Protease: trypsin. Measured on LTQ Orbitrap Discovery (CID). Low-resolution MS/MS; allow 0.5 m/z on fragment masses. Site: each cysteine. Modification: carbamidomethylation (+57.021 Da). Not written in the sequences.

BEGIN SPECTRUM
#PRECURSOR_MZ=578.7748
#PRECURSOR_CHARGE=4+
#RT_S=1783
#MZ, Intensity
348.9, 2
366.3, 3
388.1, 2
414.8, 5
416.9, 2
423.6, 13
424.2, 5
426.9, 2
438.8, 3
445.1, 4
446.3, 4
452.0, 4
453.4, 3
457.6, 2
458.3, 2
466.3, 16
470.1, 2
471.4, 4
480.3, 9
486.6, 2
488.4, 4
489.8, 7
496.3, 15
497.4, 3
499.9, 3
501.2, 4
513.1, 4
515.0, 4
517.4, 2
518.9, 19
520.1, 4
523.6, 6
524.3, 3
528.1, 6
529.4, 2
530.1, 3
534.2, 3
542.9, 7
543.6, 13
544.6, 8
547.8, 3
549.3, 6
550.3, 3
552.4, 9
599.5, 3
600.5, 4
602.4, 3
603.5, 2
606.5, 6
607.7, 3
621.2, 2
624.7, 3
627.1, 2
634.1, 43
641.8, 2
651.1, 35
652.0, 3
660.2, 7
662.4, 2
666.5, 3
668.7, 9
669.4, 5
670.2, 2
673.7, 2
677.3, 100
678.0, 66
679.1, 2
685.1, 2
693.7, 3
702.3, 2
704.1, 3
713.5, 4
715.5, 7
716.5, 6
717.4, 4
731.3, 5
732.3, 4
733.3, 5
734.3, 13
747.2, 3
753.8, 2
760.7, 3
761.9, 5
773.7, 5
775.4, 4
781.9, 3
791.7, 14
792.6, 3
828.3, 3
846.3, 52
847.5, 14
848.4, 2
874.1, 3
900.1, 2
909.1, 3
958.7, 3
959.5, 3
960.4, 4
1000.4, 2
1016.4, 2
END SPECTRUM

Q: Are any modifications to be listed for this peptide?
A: No, there is none to report.

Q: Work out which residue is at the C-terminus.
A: R, that is, arginine.

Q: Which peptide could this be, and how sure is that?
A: ASRGDDEDISTEFGHKAPSHR - 99%

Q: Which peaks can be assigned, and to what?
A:
  677.3 y12++
  846.3 b8+
  634.1 y11++
  518.9 y9++
  496.3 y4+
  847.5 b8+ isotope
  791.7 y14++
  423.6 b8++
  734.3 y13++
  480.3 b9++
  668.7 y12-H2O++ or y12-NH3++
  731.3 b7+
  497.4 y4+ isotope